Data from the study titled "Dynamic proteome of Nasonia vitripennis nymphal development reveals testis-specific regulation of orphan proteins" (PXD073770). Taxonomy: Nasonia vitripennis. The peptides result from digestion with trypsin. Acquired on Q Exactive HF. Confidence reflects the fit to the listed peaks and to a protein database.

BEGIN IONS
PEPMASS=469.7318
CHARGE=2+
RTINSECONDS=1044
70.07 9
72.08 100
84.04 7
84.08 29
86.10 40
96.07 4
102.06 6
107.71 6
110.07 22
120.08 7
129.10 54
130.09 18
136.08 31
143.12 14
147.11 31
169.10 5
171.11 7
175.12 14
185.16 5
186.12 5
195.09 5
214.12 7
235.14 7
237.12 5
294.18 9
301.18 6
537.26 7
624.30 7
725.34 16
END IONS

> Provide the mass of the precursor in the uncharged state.
Neutral mass: 937.449 Da; formula: (m/z − 1.00728) × 2.

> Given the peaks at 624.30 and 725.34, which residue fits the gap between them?
The gap is 101.04, which matches threonine (T), residue mass 101.05.

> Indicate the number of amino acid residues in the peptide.
It has 9 residues.

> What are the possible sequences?
VNTSGGEFK (0.99)

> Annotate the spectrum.
72.08  immonium V
129.10  y(1)-H2O
147.11  y(1)
84.08  immonium K-NH3
130.09  y(1)-NH3
725.34  y(7)
294.18  y(2)
214.12  b(2)
624.30  y(6)
537.26  y(5)
84.04  immonium E-H2O
120.08  immonium F
102.06  immonium E
186.12  a(2)

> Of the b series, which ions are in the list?
b2.

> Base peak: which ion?
m/z 72.08 = immonium V; the immonium ion of valine.

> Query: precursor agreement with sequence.
The calculated m/z comes out at 469.7325, for an error of -1.6 ppm.

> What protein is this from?
Transgelin (A0A7M7QXL9), residues 66 to 74.